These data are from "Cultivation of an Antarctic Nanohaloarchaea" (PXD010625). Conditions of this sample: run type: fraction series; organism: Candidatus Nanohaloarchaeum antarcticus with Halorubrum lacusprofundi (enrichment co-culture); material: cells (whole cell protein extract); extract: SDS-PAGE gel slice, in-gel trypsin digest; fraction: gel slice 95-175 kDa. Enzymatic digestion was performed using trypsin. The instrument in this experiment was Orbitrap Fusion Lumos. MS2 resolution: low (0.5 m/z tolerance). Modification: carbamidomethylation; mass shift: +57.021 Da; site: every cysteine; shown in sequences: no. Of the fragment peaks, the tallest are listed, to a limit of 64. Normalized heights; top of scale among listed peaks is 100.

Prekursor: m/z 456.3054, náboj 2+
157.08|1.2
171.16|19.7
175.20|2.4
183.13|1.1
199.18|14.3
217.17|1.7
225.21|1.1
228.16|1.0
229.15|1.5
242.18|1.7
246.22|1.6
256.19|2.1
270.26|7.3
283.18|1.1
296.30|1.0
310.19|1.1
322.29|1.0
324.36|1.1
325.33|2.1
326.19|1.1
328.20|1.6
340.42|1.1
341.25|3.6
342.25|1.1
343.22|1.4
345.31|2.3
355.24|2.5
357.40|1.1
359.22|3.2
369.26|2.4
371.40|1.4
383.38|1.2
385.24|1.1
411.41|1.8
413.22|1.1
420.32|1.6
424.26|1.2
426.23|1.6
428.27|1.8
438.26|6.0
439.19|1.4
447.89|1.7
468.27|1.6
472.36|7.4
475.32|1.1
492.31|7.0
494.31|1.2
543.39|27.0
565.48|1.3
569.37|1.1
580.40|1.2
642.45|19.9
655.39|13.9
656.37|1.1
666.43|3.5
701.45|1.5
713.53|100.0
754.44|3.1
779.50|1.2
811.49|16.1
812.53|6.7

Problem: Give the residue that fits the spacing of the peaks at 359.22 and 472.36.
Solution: The peaks are 113.14 apart, matching leucine or isoleucine (L/I) with residue mass 113.08.

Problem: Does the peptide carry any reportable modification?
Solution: No, none to report.

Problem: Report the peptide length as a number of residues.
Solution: A total of 9 residues.

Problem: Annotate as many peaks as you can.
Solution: 171.16 is a2; 175.20 is y1; 199.18 is b2; 270.26 is b3; 359.22 is y3; 369.26 is b4; 472.36 is y4; 543.39 is y5; 642.45 is y6; 666.43 is b7; 713.53 is y7

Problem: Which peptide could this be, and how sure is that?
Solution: VVAVALLAR
Reliability: confident, 99%

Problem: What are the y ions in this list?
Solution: y1, y3, y4, y5, y6 and y7.